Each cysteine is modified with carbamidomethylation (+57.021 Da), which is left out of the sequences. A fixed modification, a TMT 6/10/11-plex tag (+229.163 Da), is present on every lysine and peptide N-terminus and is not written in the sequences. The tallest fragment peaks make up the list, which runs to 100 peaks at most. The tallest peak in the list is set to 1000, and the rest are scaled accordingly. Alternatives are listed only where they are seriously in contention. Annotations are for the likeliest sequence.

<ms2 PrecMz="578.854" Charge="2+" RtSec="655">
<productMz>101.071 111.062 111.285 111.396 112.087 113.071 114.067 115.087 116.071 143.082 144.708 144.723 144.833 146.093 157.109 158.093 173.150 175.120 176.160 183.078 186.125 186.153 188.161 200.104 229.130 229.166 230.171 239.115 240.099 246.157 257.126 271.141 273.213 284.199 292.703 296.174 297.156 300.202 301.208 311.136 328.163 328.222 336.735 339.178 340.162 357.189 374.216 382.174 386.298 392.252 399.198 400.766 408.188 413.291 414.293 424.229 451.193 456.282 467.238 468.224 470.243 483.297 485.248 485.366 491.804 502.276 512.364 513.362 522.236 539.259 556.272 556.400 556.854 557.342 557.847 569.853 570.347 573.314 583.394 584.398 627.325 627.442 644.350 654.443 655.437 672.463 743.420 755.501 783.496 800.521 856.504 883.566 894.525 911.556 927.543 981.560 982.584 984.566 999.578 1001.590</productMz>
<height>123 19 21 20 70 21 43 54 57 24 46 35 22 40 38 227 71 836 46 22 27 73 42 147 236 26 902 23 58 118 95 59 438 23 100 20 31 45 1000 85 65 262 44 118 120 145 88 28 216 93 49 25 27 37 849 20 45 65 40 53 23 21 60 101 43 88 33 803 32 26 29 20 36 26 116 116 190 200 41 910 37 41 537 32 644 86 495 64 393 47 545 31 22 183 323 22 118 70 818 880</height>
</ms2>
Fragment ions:
  175.12 y1
  246.16 y2
  374.22 y3
  502.28 y4
  573.31 y5
  644.35 y6
  743.42 y7
  856.50 y8
  301.21 b1
  414.29 b2
  513.36 b3
  584.40 b4
  655.44 b5
  783.50 b6
  911.56 b7
  982.58 b8
  157.11 y1-H2O
  158.09 y1-NH3
  229.13 y2-NH3
  357.19 y3-NH3
  485.25 y4-NH3
  627.33 y6-NH3
  894.53 b7-NH3
  273.21 a1
  386.30 a2
  485.37 a3
  627.44 a5
  755.50 a6
  883.57 a7
  569.85 precursor-H2O 2+
  570.35 precursor-NH3 2+
  115.09 AA-CO internal
  143.08 AA internal
  200.10 AQ internal
  257.13 QQ internal
  271.14 AAQ internal
  284.20 LVA internal
  328.16 AQQ internal
  399.20 AAQQ internal
  101.07 Imm-Q
  112.09 Imm-R-NH3
  230.17 intact tag
ID: ALVAAQQAR - confident, 99%
Elemental formula: C47[13C]4H90N15[15N]O14
Termini: one end was not made by the enzyme
Stretches of unproven order: none

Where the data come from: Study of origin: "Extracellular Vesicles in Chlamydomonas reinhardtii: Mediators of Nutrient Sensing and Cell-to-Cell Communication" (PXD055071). organism=Chlamydomonas reinhardtii. Cells grown in TAP or nitrogen-free TAP under continuous light at 25 °C; extracellular vesicles isolated from culture medium and proteins analysed by LC-MS/MS on an Orbitrap Fusion. Experimental condition: material: extracellular vesicles from culture medium. The digest was prepared with trypsin. Mass spectrometer: Orbitrap Fusion. Fragmentation method: HCD.